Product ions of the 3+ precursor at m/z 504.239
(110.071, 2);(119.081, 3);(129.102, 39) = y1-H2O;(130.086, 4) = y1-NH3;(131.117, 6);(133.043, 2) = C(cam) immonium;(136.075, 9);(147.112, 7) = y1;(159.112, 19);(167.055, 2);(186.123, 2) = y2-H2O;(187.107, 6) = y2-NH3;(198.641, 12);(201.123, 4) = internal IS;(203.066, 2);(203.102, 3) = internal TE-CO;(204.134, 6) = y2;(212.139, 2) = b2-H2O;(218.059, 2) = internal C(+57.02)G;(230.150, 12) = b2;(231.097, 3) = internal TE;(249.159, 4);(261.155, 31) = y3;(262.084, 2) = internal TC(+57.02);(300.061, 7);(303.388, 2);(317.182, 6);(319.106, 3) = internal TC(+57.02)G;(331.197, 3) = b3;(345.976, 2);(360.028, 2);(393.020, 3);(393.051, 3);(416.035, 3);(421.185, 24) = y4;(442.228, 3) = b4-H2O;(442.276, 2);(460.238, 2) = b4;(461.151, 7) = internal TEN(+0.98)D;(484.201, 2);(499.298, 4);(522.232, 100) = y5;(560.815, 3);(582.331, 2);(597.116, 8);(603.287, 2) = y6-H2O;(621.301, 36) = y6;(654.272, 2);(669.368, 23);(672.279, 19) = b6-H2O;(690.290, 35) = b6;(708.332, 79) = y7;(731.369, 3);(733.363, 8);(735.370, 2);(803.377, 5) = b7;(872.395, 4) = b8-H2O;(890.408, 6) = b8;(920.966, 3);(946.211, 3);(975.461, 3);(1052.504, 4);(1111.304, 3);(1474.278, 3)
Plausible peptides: {"TKTEN(+0.98)DISVTC(+57.02)GGK": "secure"}
Modifications: deamidation on N5 and carbamidomethylation on C11 | Formula: C60H103N17O26S | Theoretical neutral mass: 1509.6981 Da | Intensity explained: 74% | Cleavages seen: 11 of 13 | Source protein: Voltage-dependent anion-selective channel,putative (G4M1U8) | Position in protein: 31-44 | Organism: Schistosoma mansoni | Observed mass: 1509.695 Da | Order taken from the database: T1-K2, N5-D6

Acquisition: The origin of the sample is Schistosoma mansoni. Sample details: material: esophageal fragment of adult worm; time: adult, 45 days after mouse infection. The protease used was trypsin. Mass spectrometer: Q Exactive HF.